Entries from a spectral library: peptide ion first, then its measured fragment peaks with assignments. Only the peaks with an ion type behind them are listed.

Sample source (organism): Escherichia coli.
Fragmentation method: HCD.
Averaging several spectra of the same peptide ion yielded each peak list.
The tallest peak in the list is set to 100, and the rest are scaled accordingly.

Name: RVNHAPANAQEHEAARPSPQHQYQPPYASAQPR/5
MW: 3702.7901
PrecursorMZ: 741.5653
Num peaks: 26
254.143 25 b4^2
261.125 9 int PY
272.171 9 y2
289.661 20 b5^2
370.219 9 b3
430.728 12 b8^2
445.229 21 y8^2
466.245 9 b9^2
493.756 98 y9^2
507.278 20 b4
550.320 14 a5
558.299 22 y5
578.314 40 b5
594.797 5 b11^2
629.335 35 y6
721.357 15 b20^3
727.847 4 b13^2
767.043 29 b21^3
792.399 32 y7
809.729 33 b22^3
864.082 23 b23^3
889.452 84 y8
906.770 31 b24^3
986.504 100 y9
1081.531 19 b20^2
1188.581 7 b11
Reliability: almost certain

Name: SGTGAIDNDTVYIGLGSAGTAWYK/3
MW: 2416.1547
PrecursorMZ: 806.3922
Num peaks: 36
129.102 24 y1-18
130.087 12 y1-17
136.076 100 imm Y
147.113 20 y1
157.134 9 int AI-28
159.092 14 imm W
185.129 11 int AI
201.123 11 int TV
217.082 7 int DT
228.134 9 int GLG
242.150 12 int GAI
249.159 19 int YI-28
277.155 7 int YI
310.176 26 y2
334.176 10 int YIG
356.156 15 b5-18
374.167 8 b5
469.239 8 b6-18
496.255 25 y3
567.294 11 y4
668.337 7 y5
725.361 38 y6
796.401 14 y7
883.430 19 y8
914.388 8 b10-18
922.441 10 y9-18
932.394 10 b10
940.453 56 y9
1013.449 18 b11-18
1031.464 21 b11
1053.531 12 y10
1092.543 10 y11-18
1110.560 30 y11
1176.513 11 b12-18
1194.525 14 b12
1364.622 10 b14
Reliability: almost certain

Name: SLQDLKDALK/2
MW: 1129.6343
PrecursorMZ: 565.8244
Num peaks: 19
84.044 18 imm Q-17
84.081 38 imm K-17
86.096 100 imm L/I
88.039 5 imm D
101.071 26 imm Q
129.102 63 y1-18
130.086 24 y1-17
147.113 42 y1
173.128 70 a2
201.123 26 b2
331.234 7 y3
446.259 4 y4
456.761 8 y8-18^2
457.253 14 y8-17^2
465.766 6 y8^2
687.440 4 y6
802.465 10 y7
913.502 6 y8-17
930.526 9 y8
Reliability: almost certain